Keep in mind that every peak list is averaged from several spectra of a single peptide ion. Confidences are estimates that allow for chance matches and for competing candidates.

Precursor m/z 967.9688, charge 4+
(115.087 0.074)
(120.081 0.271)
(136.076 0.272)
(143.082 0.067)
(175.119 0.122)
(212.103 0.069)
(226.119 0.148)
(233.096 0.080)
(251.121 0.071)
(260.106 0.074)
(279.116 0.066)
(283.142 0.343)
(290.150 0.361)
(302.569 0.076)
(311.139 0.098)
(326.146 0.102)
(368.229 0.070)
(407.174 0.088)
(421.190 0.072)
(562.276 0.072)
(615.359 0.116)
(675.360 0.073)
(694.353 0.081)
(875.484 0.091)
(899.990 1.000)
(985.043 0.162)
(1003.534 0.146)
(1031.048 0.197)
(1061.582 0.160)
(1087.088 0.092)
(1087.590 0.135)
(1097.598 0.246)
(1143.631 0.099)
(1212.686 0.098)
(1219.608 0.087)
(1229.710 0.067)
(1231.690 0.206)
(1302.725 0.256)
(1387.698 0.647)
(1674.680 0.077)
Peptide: YFN[+0.9840]PVGAHPSGDMGEDPQGIPNNLMPYIAQVAVGRR 60%
Assigned peaks:
175.119,y1
1229.710,y11
615.359,y11++
899.990,y16++
985.043,y18++
1097.598,y20++
311.139,b2
1212.686,y11-NH3
283.142,a2
212.103,internal PN
226.119,internal PQ
326.146,internal PNN
120.081,immonium F
136.076,immonium Y

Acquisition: Material from Escherichia coli was analysed. Fragmentation type: HCD.